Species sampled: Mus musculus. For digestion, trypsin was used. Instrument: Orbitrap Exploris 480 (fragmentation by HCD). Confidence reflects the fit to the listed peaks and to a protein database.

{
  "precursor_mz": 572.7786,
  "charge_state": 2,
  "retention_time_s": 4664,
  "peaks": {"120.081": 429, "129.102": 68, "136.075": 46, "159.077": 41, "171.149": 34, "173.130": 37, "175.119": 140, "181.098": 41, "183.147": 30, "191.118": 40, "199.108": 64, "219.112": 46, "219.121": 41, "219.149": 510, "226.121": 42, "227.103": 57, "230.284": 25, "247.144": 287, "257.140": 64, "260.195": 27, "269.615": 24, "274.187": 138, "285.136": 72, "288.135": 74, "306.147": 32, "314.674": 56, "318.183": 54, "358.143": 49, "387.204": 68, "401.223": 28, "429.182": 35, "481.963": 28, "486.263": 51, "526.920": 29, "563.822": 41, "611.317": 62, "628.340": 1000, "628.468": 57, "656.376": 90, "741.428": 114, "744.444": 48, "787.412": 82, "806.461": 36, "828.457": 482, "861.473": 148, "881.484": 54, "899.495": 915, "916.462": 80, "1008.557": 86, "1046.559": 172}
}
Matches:
  MPEMAVPDVR: highly likely, 90%
Modified residues: none; Matched intensity: 10%; Bond coverage: 6 of 9; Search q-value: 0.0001; From protein: Periaxin (Prx, O55103); Position in protein: 622-631; Observed mass: 1143.543 Da; Order not fixed by the main ion series: M1-P2, A5-V6, P7-D8
What each peak is: {"y1": 175.119, "y2": 274.187, "b3": 358.143, "y4": 486.263, "y6": 656.376, "y7": 787.412, "y8": 916.462}
Another precursor seems to contribute: VFASLPQVER (2+), giving b2 247.144, b3 318.183, y5 628.340, y6 741.428, y7 828.457, y8 899.495, y9 1046.559